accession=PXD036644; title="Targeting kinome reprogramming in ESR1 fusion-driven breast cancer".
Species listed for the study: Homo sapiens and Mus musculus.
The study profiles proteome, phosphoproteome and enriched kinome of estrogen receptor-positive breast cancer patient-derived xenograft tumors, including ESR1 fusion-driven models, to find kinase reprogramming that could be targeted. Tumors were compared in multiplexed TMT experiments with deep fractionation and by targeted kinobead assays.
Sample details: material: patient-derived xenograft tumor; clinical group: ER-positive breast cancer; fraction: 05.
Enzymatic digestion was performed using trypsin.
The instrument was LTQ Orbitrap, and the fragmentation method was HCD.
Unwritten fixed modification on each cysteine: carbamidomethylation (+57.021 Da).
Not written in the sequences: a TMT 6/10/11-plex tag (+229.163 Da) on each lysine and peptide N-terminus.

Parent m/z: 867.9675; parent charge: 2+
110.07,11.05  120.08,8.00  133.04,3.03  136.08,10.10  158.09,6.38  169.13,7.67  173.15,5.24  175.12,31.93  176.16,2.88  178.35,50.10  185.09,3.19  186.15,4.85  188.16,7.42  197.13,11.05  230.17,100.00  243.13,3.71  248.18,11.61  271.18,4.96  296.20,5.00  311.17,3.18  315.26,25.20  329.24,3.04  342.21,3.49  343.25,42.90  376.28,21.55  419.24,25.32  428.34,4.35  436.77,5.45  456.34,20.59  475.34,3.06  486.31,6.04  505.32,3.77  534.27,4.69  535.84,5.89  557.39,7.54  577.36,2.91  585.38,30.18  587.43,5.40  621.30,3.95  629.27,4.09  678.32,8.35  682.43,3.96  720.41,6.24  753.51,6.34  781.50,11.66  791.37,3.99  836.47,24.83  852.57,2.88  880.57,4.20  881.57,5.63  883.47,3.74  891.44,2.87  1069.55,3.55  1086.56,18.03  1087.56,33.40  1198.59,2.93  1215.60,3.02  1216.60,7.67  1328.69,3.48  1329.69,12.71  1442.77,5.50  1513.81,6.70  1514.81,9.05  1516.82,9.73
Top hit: LLEPVVSM(+15.99)SDMLR
Match probability: 0.99
Formula: C72[13C]4H132N17[15N]O23S2
Mass error: -3.1 ppm
Explained intensity: 51%
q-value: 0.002
Protein: Vacuolar protein sorting-associated protein 4B (VPS4B, O75351)
Measured neutral mass: 1733.920 Da
Order taken from the database: S7-M8, M11-L12
Peaks accounted for:
110.07,11.05 [?]  120.08,8.00 [?]  133.04,3.03 [?]  136.08,10.10 [?]  158.09,6.38 [y1-NH3]  169.13,7.67 [?]  173.15,5.24 [?]  175.12,31.93 [y1]  176.16,2.88 [?]  178.35,50.10 [?]  185.09,3.19 [?]  186.15,4.85 [?]  188.16,7.42 [?]  197.13,11.05 [?]  230.17,100.00 [cleaved tag]  243.13,3.71 [?]  248.18,11.61 [?]  271.18,4.96 [y2-NH3]  296.20,5.00 [PVV internal]  311.17,3.18 [?]  315.26,25.20 [a1]  329.24,3.04 [?]  342.21,3.49 [?]  343.25,42.90 [b1]  376.28,21.55 [?]  419.24,25.32 [y3]  428.34,4.35 [a2]  436.77,5.45 [?]  456.34,20.59 [b2]  475.34,3.06 [?]  486.31,6.04 [?]  505.32,3.77 [?]  534.27,4.69 [y4]  535.84,5.89 [?]  557.39,7.54 [a3]  577.36,2.91 [?]  585.38,30.18 [b3]  587.43,5.40 [?]  621.30,3.95 [y5]  629.27,4.09 [?]  678.32,8.35 [?]  682.43,3.96 [b4]  720.41,6.24 [?]  753.51,6.34 [a5]  781.50,11.66 [b5]  791.37,3.99 [y7-CH4SO]  836.47,24.83 [?]  852.57,2.88 [a6]  880.57,4.20 [b6]  881.57,5.63 [?]  883.47,3.74 [?]  891.44,2.87 [?]  1069.55,3.55 [?]  1086.56,18.03 [y10-CH4SO]  1087.56,33.40 [?]  1198.59,2.93 [?]  1215.60,3.02 [y11-CH4SO]  1216.60,7.67 [?]  1328.69,3.48 [y12-CH4SO]  1329.69,12.71 [?]  1442.77,5.50 [?]  1513.81,6.70 [?]  1514.81,9.05 [?]  1516.82,9.73 [?]